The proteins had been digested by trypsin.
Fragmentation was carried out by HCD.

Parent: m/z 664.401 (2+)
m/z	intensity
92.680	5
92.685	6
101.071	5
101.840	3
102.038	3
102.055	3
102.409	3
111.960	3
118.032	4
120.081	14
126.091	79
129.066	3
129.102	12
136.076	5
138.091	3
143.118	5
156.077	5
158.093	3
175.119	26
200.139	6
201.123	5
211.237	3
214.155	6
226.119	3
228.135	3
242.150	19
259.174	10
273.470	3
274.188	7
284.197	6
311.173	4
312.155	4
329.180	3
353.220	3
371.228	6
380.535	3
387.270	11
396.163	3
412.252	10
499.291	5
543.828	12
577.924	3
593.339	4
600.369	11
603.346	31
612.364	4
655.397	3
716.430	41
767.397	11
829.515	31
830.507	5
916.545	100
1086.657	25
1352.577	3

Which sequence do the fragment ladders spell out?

With a charge of 2+, the precursor at m/z 664.401 amounts to 1326.787 Da as a neutral molecule.

y series from the C-terminal end, starting value H2O + H+ (19.018):
y1 175.119: +156.101 = R
y2 274.188: +99.069 = V
y3 387.270: +113.082 = L/I
y5 603.346: +216.076 = a gap (could be D + T, or E + S, in either order)
y6 716.430: +113.084 = L/I
y7 829.515: +113.085 = L/I
y8 916.545: +87.030 = S
y(n) 1086.657: +170.112 = a gap (could be A + V, or G + L/I, in either order)
Last y ion to whole peptide (MH+): 241.14 = a gap (could be L/I + Q, in either order)

b series, read from the N-terminus, starting from a proton (1.007):
b(n) 129.066: +128.059 = a gap (could be Q, or A + G, in either order)
b(n) 242.150: +113.084 = L/I
b(n) 412.252: +170.102 = a gap (could be A + V, or G + L/I, in either order)
b(n) 499.291: +87.039 = S
b(n) 612.364: +113.073 = L/I

Combined: [gap 128.059]L[gap 170.102]SLL[gap 216.076]LVR. These steps give only the mass of each gap. Each L may be isoleucine.

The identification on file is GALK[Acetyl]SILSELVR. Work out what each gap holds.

GA accounts for the 128.059 gap (calc. 128.059).
K[Acetyl] accounts for the 170.102 gap (calc. 170.106).
SE accounts for the 216.076 gap (calc. 216.075).
Its calculated mass is 1326.787 Da, and the precursor gives 1326.787.

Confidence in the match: probable
Peak assignments: 175.119 (y1+ +R), 274.188 (y2+ +V), 387.270 (y3+ +L), 603.346 (y5+ +SE), 716.430 (y6+ +L), 829.515 (y7+ +I), 916.545 (y8+ +S), 1086.657 (y9+ +K[Acetyl]), 543.828 (y9++), 600.369 (y10++ +L), 129.066 (b2+ +GA), 242.150 (b3+ +L), 412.252 (b4+ +K[Acetyl]), 499.291 (b5+ +S), 612.364 (b6+ +I), 158.093 (y1-NH3+), 101.071 (a2+), 214.155 (a3+), 655.397 (prec-H2O++), 201.123 (int. SI), 284.197 (int. LK[Acetyl]), 353.220 (int. LK[Acetyl]S-H2O), 371.228 (int. LK[Acetyl]S), 102.055 (imm E), 126.091 (imm K(ac)-NH3), 143.118 (imm K(ac))